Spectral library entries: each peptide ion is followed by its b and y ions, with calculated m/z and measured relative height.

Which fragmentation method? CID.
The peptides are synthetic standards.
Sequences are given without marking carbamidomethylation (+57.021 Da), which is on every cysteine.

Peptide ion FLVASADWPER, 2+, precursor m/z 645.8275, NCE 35
(261.160, 450) (b2)
(304.162, 20) (y2)
(360.228, 290) (b3)
(387.182, 30) (y6 2+)
(401.214, 780) (y3)
(431.265, 220) (b4)
(515.751, 380) (y9 2+)
(518.297, 150) (b5)
(572.293, 40) (y10 2+)
(587.294, 440) (y4)
(589.334, 180) (b6)
(702.321, 540) (y5)
(704.361, 280) (b7)
(773.358, 430) (y6)
(860.390, 840) (y7)
(890.441, 410) (b8)
(931.427, 1000) (y8)
(987.493, 10) (b9)
(1030.495, 770) (y9)
(1116.536, 50) (b10)

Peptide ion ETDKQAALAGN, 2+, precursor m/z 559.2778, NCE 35
(190.082, 205) (y2)
(231.098, 26) (b2)
(261.119, 513) (y3)
(374.203, 436) (y4)
(386.719, 77) (y8 2+)
(429.222, 205) (b8 2+)
(444.233, 154) (y9 2+)
(445.241, 333) (y5)
(464.740, 231) (b9 2+)
(474.219, 128) (b4)
(493.251, 1000) (b10 2+)
(494.757, 103) (y10 2+)
(516.278, 154) (y6)
(602.278, 51) (b5)
(644.336, 77) (y7)
(673.315, 179) (b6)
(744.352, 231) (b7)
(772.431, 103) (y8)
(857.436, 820) (b8)
(887.458, 77) (y9)
(928.473, 590) (b9)
(985.495, 282) (b10)
(988.506, 26) (y10)

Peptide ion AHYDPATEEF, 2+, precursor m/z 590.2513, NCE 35
(166.086, 20) (y1)
(295.129, 130) (y2)
(372.167, 20) (b3)
(378.669, 20) (b7 2+)
(424.171, 100) (y3)
(443.190, 140) (b8 2+)
(487.194, 230) (b4)
(507.712, 1000) (b9 2+)
(525.219, 150) (y4)
(655.283, 270) (b6)
(693.309, 170) (y6)
(756.331, 300) (b7)
(808.336, 20) (y7)
(885.374, 580) (b8)
(1014.416, 700) (b9)

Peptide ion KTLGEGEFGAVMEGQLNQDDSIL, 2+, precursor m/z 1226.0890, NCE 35
(400.255, 10) (b4)
(529.298, 70) (b5)
(562.272, 10) (y5)
(586.320, 60) (b6)
(610.803, 10) (b12 2+)
(690.330, 60) (y6)
(703.835, 10) (b14 2+)
(715.362, 140) (b7)
(804.373, 90) (y7)
(824.406, 40) (b16 2+)
(862.430, 220) (b8)
(881.427, 40) (b17 2+)
(917.457, 100) (y8)
(919.452, 90) (b9)
(945.457, 90) (b18 2+)
(990.489, 350) (b10)
(1002.970, 90) (b19 2+)
(1045.516, 70) (y9)
(1060.484, 220) (b20 2+)
(1089.557, 1000) (b11)
(1102.537, 240) (y10)
(1104.000, 210) (b21 2+)
(1160.542, 470) (b22 2+)
(1231.580, 60) (y11)
(1349.641, 570) (b13)
(1362.621, 460) (y12)
(1406.662, 120) (b14)
(1461.689, 140) (y13)
(1532.726, 40) (y14)
(1534.721, 260) (b15)
(1589.748, 140) (y15)
(1647.805, 410) (b16)
(1736.816, 100) (y16)
(1761.848, 160) (b17)
(1865.859, 20) (y17)
(1889.906, 70) (b18)
(1922.880, 60) (y18)

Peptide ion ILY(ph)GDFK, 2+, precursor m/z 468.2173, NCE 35
(147.113, 350) (y1)
(227.175, 250) (b2)
(233.618, 570) (y4 2+)
(294.181, 580) (y2)
(355.133, 200) (y5 2+)
(409.208, 60) (y3)
(411.675, 1000) (y6 2+)
(527.227, 50) (b4)
(642.253, 630) (b5)
(709.259, 970) (y5)
(789.322, 300) (b6)
(822.343, 290) (y6)

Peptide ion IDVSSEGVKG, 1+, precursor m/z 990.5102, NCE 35
(360.224, 90) (y4)
(415.219, 40) (b4)
(489.267, 40) (y5)
(576.299, 110) (y6)
(631.293, 30) (b6)
(663.331, 150) (y7)
(688.315, 190) (b7)
(762.399, 1000) (y8)
(787.383, 310) (b8)
(877.426, 30) (y9)
(915.478, 40) (b9)